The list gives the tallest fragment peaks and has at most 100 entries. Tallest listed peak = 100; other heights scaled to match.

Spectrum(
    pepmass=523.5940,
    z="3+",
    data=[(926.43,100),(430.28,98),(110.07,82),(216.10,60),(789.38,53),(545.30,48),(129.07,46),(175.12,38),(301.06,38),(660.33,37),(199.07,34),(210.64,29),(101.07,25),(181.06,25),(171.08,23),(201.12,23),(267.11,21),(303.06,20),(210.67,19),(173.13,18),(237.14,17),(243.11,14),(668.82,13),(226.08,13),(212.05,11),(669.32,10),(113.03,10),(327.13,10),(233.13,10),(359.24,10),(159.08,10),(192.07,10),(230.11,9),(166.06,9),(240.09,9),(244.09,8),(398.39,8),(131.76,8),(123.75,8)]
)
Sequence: TNQTVVHEDN[+0.9840]AAIR (prob. 99%)
Mods: deamidation on N10
Molecular formula: C64H105N21O25
Theoretical neutral mass: 1567.7590 Da
Error: +0.7 ppm
Explained intensity: 69%
Cleavages seen: 8 of 13
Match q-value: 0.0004
Organism: Bacillus subtilis
Observed mass: 1567.760 Da
Peak assignments: 101.07 imm(Q), 110.07 imm(H), 173.13 int. TV-CO, 175.12 y1+, 199.07 b2-NH3+, 201.12 int. TV, 216.10 b2+, 230.11 int. QT, 237.14 int. VH, 243.11 int. NQ, 267.11 int. HE, 327.13 b3-NH3+, 359.24 y3+, 430.28 y4+, 545.30 y5+, 660.33 y6+, 668.82 y12-NH3++, 789.38 y7+, 926.43 y8+

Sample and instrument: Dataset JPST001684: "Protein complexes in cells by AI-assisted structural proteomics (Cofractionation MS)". This sample is of Bacillus subtilis subsp. subtilis str. 168 origin. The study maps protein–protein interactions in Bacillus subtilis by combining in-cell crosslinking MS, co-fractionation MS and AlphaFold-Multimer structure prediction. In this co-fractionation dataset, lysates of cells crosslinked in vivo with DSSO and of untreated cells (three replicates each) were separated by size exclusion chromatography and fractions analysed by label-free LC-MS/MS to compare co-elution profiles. Sample details: strain: 168. Digestion protease: trypsin. MS used: Q Exactive.